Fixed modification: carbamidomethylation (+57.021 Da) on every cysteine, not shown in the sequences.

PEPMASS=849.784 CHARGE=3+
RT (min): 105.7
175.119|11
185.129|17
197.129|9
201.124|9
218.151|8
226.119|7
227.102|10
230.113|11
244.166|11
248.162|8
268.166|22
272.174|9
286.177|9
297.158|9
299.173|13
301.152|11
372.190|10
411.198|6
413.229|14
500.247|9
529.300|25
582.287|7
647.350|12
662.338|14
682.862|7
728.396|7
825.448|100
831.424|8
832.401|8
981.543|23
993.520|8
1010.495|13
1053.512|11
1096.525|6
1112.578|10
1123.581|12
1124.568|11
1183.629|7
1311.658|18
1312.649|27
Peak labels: 244.166: y2 +PK | 529.300: y5 +PTS | 728.396: y8 +GAA | 825.448: y9 +P | 413.229: y9^2 | 981.543: y11 +GV | 1112.578: y12 +M | 1183.629: y13 +A | 1311.658: y15 +GA | 230.113: b3 +SAA | 301.152: b4 +A | 372.190: b5 +A | 500.247: b7 +GA | 1010.495: b13 | 1123.581: b14 +I | 411.198: b6-H2O | 185.129: int. AI | 197.129: int. VP | 226.119: int. AGP | 297.158: int. PGAA
Interpretation: SAAAAGAGPTPSAILGAAMGVPGAAPTSPK
How sure: 0.90
Mods: none
Calculated mass: 2546.3163 Da
Intensity explained: 60%
Cleavages seen: 14 of 29
Stretches of unproven order: S1-A3, G6-A7, G8-A13, G16-A17, G20-V21, G23-A25, P26-S28, P29-K30

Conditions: Taxonomy: Bombyx mori. Sample details: material: whole animal; time: pupa, day 3 post-pupation; stage: pupa. Digestion of the proteins employed trypsin. Peptides were fragmented with HCD and the spectra were recorded on Orbitrap Exploris 480.